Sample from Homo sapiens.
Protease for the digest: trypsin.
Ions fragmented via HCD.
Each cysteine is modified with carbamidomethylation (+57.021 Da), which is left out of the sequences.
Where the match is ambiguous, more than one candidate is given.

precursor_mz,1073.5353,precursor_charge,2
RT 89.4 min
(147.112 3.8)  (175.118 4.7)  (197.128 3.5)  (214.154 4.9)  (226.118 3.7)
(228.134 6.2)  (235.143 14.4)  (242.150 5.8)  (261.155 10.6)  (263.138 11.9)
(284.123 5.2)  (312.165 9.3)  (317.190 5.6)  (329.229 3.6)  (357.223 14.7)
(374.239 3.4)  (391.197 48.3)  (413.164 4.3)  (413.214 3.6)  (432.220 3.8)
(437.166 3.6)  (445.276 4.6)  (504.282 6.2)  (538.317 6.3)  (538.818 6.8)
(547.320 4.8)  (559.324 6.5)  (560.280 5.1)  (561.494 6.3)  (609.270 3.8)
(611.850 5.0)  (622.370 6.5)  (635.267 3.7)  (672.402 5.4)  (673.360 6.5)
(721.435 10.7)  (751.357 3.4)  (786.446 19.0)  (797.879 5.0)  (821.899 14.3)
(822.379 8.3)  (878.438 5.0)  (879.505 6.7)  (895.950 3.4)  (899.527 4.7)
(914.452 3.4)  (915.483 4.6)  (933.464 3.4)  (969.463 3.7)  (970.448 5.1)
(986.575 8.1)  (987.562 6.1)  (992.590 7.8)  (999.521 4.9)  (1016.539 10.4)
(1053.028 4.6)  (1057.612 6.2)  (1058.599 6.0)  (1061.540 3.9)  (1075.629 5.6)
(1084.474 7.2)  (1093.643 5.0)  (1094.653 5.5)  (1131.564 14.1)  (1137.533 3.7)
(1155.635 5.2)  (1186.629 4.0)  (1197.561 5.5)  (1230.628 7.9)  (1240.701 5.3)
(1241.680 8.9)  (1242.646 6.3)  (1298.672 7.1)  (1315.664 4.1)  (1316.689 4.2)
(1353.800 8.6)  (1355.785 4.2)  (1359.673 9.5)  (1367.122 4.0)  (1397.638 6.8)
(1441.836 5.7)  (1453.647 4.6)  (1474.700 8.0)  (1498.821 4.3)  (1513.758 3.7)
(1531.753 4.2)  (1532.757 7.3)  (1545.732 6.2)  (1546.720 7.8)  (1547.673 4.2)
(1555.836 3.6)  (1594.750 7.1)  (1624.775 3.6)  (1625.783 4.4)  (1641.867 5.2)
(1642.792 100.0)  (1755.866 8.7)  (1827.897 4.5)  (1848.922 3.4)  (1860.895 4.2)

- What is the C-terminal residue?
  Arginine, i.e. R.

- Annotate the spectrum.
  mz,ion
175.118,y1 +R
317.190,y3 +AA
432.220,y4 +D
560.280,y5 +Q
673.360,y6 +L
786.446,y7 +L
915.483,y8 +Q(+0.98)
1016.539,y9 +T
1131.564,y10 +D
1230.628,y11 +V
1359.673,y12 +E
1474.700,y13 +D
1545.732,y14 +A
1642.792,y15 +P
821.899,y15++
1755.866,y16 +L
878.438,y16++
263.138,b2 +YV
391.197,b3 +Q
504.282,b4 +L
999.521,y9-NH3
1624.775,y15-H2O
1625.783,y15-NH3
933.464,y17-H2O++
235.143,a2
214.154,internal-QL-CO
228.134,internal-VQ
242.150,internal-QL
284.123,internal-PAD
413.164,internal-PADE

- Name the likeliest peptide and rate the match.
  YVQLPADEVDTQ(+0.98)LLQDAAR
Confidence: 0.99
Other candidates: none